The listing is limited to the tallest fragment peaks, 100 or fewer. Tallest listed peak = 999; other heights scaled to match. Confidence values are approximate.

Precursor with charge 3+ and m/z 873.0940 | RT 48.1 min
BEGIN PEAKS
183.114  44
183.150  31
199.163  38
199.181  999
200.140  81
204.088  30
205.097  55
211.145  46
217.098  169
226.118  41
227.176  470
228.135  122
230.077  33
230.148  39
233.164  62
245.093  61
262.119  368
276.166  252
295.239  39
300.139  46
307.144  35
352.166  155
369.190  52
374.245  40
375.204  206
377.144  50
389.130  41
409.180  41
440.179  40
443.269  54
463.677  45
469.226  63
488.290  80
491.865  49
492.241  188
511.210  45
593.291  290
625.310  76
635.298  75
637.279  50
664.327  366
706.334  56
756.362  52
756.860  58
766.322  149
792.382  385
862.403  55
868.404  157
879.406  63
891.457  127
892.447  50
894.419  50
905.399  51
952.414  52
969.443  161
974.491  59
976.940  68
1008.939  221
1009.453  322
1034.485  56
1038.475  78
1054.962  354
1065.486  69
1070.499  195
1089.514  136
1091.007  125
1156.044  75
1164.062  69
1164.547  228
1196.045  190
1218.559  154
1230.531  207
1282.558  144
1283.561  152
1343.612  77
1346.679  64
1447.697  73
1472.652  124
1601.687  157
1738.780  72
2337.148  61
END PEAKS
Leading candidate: IIFNLNDFETKEDM(ox)VQATSETR
ID confidence: confident, 99%
Chemical formula: C112H177N29O41S | Precursor mass error: +8.6 ppm | Cleavages seen: 14 of 21 | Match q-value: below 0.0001 | Organism: Mus musculus | Observed mass: 2616.260 Da
Fragment matches: 199.18 a2, 200.14 NL-CO internal, 227.18 b2, 228.14 NL internal, 230.08 ND internal, 230.15 TK internal, 262.12 FN internal, 276.17 y2, 374.25 b3, 375.20 IFN internal, 377.14 NDF internal, 488.29 b4, 492.24 y4, 593.29 y5, 664.33 y6, 756.36 y13++, 756.86 y13++ isotope, 792.38 y7, 891.46 y8, 894.42 y15++, 974.49 y9-CH4SO, 976.94 y17-CH4SO++, 1008.94 y17++, 1038.48 y9, 1065.49 y18++, 1089.51 b9-NH3, 1196.05 y20++, 1218.56 y11-CH4SO, 1282.56 y11, 1283.56 y11 isotope, 1447.70 b12-NH3

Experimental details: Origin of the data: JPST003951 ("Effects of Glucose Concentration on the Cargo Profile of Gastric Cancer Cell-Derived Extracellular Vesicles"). The biological material was derived from Mus musculus. Recorded for this sample: strain: GAN-KP gastric cancer cells; material: extracellular vesicles from conditioned medium. The protease here was trypsin. Acquisition instrument: Q Exactive.